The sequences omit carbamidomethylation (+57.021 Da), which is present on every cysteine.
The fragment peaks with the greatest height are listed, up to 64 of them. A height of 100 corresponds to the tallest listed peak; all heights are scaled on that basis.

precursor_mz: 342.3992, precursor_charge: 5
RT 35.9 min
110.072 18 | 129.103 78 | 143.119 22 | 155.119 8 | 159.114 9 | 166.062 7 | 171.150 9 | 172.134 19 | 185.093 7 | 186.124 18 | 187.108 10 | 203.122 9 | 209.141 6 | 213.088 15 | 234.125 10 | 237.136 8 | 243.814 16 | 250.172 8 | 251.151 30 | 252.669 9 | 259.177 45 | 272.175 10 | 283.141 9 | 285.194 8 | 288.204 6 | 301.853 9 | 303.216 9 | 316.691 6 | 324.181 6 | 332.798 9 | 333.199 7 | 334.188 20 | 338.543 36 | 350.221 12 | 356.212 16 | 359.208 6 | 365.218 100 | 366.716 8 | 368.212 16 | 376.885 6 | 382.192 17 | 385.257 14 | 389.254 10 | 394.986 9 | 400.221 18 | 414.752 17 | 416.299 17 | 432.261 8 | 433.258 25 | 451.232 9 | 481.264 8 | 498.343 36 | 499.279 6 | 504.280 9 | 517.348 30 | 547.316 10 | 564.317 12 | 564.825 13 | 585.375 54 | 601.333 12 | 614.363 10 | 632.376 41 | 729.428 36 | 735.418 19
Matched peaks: y2 +RK at 303.216, y3 +L at 416.299, y4 +T at 517.348, y4^2 at 259.177, y5 +D at 632.376, y5^2 at 316.691, y6 +P at 729.428, y6^2 at 365.218, y6^3 at 243.814, y7^2 +V at 414.752, y9^3 +GK at 338.543, y10^2 +D at 564.825, y10^3 at 376.885, y11^2 +V at 614.363, b3 +MLH at 382.192, b4 +V at 481.264, y1-H2O at 129.103, y4-H2O^2 at 250.172, y6-H2O^2 at 356.212, int(PD-CO) at 185.093, int(GK) at 186.124, int(HV-CO) at 209.141, int(PD) at 213.088, int(HV) at 237.136, int(LH) at 251.151, int(GKV) at 285.194, int(LHV) at 350.221, int(VDGK) at 400.221, int(HVVD) at 451.232, Imm-H at 110.072
Possible sequences:
  MLHVVDGKVPDTLRK, high
Error: +5.5 ppm
Matched intensity: 60%
Bond coverage: 10 of 14
Organism: Homo sapiens

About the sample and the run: Species sampled: Homo sapiens. The protease used was trypsin. The data were collected using HCD fragmentation.